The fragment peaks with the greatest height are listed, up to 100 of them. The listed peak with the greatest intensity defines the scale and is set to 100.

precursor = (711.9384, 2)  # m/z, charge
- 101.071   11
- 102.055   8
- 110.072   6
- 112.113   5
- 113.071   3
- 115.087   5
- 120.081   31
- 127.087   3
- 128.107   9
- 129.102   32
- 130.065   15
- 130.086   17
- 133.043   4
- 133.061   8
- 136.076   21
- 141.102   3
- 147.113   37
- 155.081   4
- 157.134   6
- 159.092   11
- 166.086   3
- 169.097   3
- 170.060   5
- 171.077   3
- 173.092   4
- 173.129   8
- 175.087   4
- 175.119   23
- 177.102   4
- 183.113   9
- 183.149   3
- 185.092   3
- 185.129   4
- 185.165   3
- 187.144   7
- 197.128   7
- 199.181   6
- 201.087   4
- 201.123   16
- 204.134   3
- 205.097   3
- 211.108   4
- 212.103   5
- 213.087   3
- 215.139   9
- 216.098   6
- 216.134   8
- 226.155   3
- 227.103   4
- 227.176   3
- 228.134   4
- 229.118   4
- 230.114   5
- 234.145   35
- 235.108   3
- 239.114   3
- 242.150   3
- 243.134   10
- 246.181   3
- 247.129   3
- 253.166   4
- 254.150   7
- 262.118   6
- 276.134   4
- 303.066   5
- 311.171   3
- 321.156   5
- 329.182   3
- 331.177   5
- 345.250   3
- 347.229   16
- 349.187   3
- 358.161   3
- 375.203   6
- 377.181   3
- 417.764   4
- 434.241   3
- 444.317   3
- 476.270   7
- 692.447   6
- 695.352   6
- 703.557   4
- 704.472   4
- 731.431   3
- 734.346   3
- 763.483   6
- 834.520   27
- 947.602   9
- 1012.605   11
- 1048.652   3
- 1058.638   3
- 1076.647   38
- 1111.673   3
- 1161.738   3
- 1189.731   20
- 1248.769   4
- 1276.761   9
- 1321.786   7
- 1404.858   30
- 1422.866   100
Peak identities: y1 +K at 147.11; y2 +S at 234.15; y3 +L at 347.23; y4 +E at 476.27; y7 +AAL at 731.43; y10 +PAI at 1012.61; y11 +V at 1111.67; b6 at 692.45; b7 +A at 763.48; b8 +A at 834.52; b8^2 at 417.76; b9 +L at 947.60; b10 +E at 1076.65; b11 +L at 1189.73; b12 +S at 1276.76; y1-18 at 129.10; y1-17 at 130.09; y2-18 at 216.13; b10-18 at 1058.64; a1 at 128.11; a10 at 1048.65; a11 at 1161.74; a12 at 1248.77; parent at 1422.87; Imm-E at 102.06
Ranked matches:
1) [+42.0106]-LRVPAIAALELSK: 60%
2) something else: 40%
Measured neutral mass: 1421.862 Da

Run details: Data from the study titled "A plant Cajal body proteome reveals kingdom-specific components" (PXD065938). Species of origin: Nicotiana benthamiana. Conditions of this sample: material: leaf; extract: streptavidin-enriched biotinylated proteins; treatment: biotin labelling; method: Q Exactive HF, top7; pooled peak list. Cleavage enzyme: trypsin. Fragment m/z values are singly charged equivalents where a charge could be assigned, and as recorded otherwise.